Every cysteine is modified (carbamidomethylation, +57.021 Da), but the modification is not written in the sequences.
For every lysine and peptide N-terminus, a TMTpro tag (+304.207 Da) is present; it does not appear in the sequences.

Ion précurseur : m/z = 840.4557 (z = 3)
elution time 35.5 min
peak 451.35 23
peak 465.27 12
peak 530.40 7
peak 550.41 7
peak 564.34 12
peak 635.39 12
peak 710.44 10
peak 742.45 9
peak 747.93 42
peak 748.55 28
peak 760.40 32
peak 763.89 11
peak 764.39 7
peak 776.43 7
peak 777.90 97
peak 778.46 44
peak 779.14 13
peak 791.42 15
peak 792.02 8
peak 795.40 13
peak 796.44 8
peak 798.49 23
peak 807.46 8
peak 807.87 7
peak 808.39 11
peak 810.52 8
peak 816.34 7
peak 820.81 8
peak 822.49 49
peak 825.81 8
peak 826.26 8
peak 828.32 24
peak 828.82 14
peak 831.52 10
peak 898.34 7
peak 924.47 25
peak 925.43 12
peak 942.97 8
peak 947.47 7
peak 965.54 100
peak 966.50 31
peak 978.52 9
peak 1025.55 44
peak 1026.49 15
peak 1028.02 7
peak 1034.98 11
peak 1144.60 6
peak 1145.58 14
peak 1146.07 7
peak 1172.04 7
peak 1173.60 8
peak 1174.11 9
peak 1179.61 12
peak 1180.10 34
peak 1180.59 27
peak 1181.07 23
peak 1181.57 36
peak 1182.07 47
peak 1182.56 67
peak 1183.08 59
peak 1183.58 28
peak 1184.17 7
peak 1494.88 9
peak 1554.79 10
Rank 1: CVACETPKPGTCVK (confidence 99%)
Molecular formula: C89[13C]21H186N22[15N]6O31S3
Error: -3.0 ppm
Matched intensity: 43%
Bond coverage: 10 of 13
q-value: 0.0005
Species: Homo sapiens
Peak annotations:
y6: 965.54
b8(2+): 777.90
b6: 1025.55
y8(2+): 747.93
y6 M+1: 966.50
b5: 924.47
y9(2+): 798.49
y1: 451.35
b6 M+1: 1026.49
b4: 795.40
b3: 635.39
b1: 465.27
b5 M+1: 925.43
b2: 564.34
b13(2+): 1034.98
y3: 710.44
b8: 1554.79
y8: 1494.88
y12(2+): 978.52
y11(2+): 942.97
b4 M+1: 796.44
y6-H2O: 947.47
y13(2+): 1028.02
y2: 550.41

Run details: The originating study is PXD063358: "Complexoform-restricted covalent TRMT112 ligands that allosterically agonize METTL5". Sample source (organism): Homo sapiens. Recorded for this sample: strain: Ramos; material: cells; extract: streptavidin enrichment of probe-labelled proteins (protein-directed ABPP); method: TMT multiplex, MS3, Orbitrap; multiplexed conditions: DMSO or competitors FWG-1A, FWG-1B, FWG-2A, FWG-2B (50 µM, 3 h) followed by alkyne probes FWG-3A, FWG-3B, FWG-4A, FWG-4B (10 µM, 1 h); fraction: 08. For digestion, trypsin was used. Fragmentation | CID. Fragment tolerance: 0.5 m/z.